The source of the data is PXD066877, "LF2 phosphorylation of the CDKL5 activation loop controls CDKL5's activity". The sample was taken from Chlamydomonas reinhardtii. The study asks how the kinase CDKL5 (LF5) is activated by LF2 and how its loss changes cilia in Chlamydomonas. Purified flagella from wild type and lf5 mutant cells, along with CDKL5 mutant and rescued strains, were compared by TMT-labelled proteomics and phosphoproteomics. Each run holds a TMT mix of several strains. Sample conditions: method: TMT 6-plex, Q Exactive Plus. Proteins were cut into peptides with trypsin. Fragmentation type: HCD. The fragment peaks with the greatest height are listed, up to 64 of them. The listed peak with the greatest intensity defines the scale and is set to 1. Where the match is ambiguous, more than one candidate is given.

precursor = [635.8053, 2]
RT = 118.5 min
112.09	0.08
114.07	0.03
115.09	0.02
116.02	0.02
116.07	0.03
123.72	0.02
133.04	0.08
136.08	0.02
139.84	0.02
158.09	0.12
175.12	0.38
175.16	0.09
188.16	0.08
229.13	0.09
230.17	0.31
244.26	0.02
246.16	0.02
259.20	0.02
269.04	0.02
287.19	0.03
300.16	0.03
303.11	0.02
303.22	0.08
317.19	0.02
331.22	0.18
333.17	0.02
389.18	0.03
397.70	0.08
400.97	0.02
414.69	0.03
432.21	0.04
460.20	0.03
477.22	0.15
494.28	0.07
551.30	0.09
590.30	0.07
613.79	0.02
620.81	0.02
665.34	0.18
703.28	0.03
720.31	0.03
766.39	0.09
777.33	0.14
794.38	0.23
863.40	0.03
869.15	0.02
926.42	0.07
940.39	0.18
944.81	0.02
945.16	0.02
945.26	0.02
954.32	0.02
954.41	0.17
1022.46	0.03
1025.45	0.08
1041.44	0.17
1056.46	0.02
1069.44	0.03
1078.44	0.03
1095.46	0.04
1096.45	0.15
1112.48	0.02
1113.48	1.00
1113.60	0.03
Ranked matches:
* (tmt)-TYGNEC(cam)AAR (confidence 0.99)
Elemental formula: C49[13C]4H84N15[15N]O18S
Calculated monoisotopic mass: 1269.5975 Da
Intensity explained: 56%
Backbone bonds with an ion: 8 of 8
Protein match: Kazal-like domain-containing protein (CHLRE_14g632450v5, A0A2K3CYT0)
Fragment assignments:
112.09	0.08 = imm. R-NH3
114.07	0.03 = unassigned
115.09	0.02 = unassigned
116.02	0.02 = unassigned
116.07	0.03 = unassigned
123.72	0.02 = unassigned
133.04	0.08 = imm. C(cam)
136.08	0.02 = imm. Y
139.84	0.02 = unassigned
158.09	0.12 = y1-NH3
175.12	0.38 = y1
175.16	0.09 = unassigned
188.16	0.08 = unassigned
229.13	0.09 = y2-NH3
230.17	0.31 = intact tag
244.26	0.02 = unassigned
246.16	0.02 = y2
259.20	0.02 = unassigned
269.04	0.02 = unassigned
287.19	0.03 = unassigned
300.16	0.03 = y3-NH3
303.11	0.02 = internal C(cam)AA
303.22	0.08 = a1
317.19	0.02 = y3
331.22	0.18 = b1
333.17	0.02 = unassigned
389.18	0.03 = unassigned
397.70	0.08 = unassigned
400.97	0.02 = unassigned
414.69	0.03 = unassigned
432.21	0.04 = unassigned
460.20	0.03 = y4-NH3
477.22	0.15 = y4
494.28	0.07 = b2
551.30	0.09 = b3
590.30	0.07 = unassigned
613.79	0.02 = unassigned
620.81	0.02 = unassigned
665.34	0.18 = b4
703.28	0.03 = y6-NH3
720.31	0.03 = y6
766.39	0.09 = a5
777.33	0.14 = y7
794.38	0.23 = b5
863.40	0.03 = unassigned
869.15	0.02 = unassigned
926.42	0.07 = a6
940.39	0.18 = y8
944.81	0.02 = unassigned
945.16	0.02 = unassigned
945.26	0.02 = unassigned
954.32	0.02 = unassigned
954.41	0.17 = b6
1022.46	0.03 = unassigned
1025.45	0.08 = b7
1041.44	0.17 = unassigned
1056.46	0.02 = unassigned
1069.44	0.03 = unassigned
1078.44	0.03 = unassigned
1095.46	0.04 = unassigned
1096.45	0.15 = unassigned
1112.48	0.02 = unassigned
1113.48	1.00 = unassigned
1113.60	0.03 = unassigned